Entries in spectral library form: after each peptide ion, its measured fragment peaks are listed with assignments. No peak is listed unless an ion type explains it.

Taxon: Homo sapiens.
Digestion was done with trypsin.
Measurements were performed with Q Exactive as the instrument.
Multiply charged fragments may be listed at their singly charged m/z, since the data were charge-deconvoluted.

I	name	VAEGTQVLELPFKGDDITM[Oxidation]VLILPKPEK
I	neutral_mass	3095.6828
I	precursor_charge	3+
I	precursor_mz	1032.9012
n|mz|I(rel)|label
1|2639.475|16|y23
2|2412.350|48|y21
3|2106.218|12|y19-CH4SO
4|2057.137|56|y18
5|1993.139|14|y18-CH4SO
6|1813.018|7|y16
7|1684.919|17|y15
8|1620.910|11|y15-CH4SO
9|1311.729|6|y23-NH3++
10|1284.755|12|y11
11|1256.206|4|y22++
12|1183.712|4|y10
13|1150.139|11|y20++
14|1085.621|22|y19++
15|1040.562|7|b10
16|1036.678|12|y9
17|937.607|43|y8
18|824.526|31|y7
19|798.436|10|b8
20|711.439|45|y6
21|685.354|13|b7
22|667.342|9|b7-H2O
23|598.356|100|y5
24|586.282|21|b6
25|568.270|16|b6-H2O
26|470.260|7|int(QVLE)
27|440.214|9|b5-H2O
28|416.176|4|int(EGTQ)
29|386.203|7|int(GTQV)
30|373.207|69|y3
31|357.177|4|b4
32|355.199|4|y3-H2O
33|329.182|4|a4
34|300.154|9|b3
35|288.119|4|int(EGT)
36|287.135|8|int(GTQ)
37|258.108|4|int(AEG)
38|243.134|4|int(LE)
39|230.114|4|int(TQ)
40|226.155|31|int(PK)
Reliability: 99%